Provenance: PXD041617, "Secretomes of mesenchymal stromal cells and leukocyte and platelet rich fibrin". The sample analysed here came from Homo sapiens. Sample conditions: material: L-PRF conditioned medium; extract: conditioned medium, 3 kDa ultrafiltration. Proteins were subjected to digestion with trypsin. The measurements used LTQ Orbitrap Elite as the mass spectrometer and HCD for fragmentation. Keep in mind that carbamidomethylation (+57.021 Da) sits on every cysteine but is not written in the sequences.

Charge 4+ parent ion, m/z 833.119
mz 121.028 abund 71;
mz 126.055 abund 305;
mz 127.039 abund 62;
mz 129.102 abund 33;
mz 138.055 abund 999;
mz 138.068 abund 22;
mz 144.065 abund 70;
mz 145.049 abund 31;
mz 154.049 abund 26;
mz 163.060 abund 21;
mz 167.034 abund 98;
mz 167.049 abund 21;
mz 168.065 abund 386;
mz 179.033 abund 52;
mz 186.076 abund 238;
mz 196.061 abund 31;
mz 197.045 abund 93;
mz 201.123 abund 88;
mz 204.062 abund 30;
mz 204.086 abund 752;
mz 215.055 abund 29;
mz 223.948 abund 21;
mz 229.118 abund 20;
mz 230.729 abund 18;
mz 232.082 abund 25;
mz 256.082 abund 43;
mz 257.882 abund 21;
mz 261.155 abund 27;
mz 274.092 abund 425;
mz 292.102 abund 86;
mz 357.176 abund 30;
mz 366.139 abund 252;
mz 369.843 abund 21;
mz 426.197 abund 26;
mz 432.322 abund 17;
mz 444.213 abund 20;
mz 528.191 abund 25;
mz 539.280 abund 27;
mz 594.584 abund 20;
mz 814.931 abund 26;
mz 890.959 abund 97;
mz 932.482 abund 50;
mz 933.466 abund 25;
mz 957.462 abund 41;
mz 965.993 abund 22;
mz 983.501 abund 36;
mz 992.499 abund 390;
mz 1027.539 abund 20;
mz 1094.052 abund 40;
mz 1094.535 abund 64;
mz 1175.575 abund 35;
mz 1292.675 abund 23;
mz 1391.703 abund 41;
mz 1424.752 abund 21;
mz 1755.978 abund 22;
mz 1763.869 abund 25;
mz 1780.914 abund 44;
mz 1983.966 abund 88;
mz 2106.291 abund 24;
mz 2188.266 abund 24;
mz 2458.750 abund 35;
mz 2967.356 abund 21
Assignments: 129.10 (y1-H2O); 138.06 (ox HexNAc fragment); 144.07 (ox HexNAc fragment); 168.07 (ox HexNAc-2H2O); 186.08 (ox HexNAc-H2O); 201.12 (a2); 204.09 (ox HexNAc); 229.12 (b2); 261.16 (y2); 274.09 (ox NeuAc-H2O); 292.10 (ox NeuAc); 357.18 (b3); 366.14 (ox HexHexNAc); 426.20 (b4-H2O); 444.21 (b4); 528.19 (ox Hex2HexNAc); 539.28 (b5-H2O); 890.96 (Y0^2); 992.50 (Y1^2); 1027.54 (b9); 1094.05 (Y2^2); 1391.70 (b12); 1424.75 (y12); 1780.91 (Y0); 1983.97 (Y1)
Proposed peptide: DLQSLEDILHQVEN[Glycan:HexNAc3Hex4NeuAc1]K 0.90
Molecular formula: C135H221N25O71
Theoretical neutral mass: 3328.4451 Da
Backbone bonds with an ion: 6 of 14
From protein: Fibrinogen gamma chain (FGG, P02679)
Position in protein: 65-79
Species: Homo sapiens